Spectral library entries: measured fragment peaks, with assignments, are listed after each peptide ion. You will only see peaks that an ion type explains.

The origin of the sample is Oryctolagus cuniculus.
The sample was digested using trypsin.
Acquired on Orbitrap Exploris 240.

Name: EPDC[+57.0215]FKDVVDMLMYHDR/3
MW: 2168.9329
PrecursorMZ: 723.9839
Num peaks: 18
110.071 39 H immonium
120.081 62 F immonium
136.076 57 Y immonium
175.119 69 y1+
209.092 16 b2-H2O+
215.102 12 internal DV
290.147 15 y2+
427.206 30 y3+
484.149 11 b4-H2O+
573.243 11 y4-NH3+
590.268 65 y4+
721.309 100 y5+
834.393 47 y6+
874.338 52 b7-H2O+
965.432 27 y7+
973.410 36 b8-H2O+
1080.461 38 y8+
1187.504 25 b10-H2O+
Confidence: secure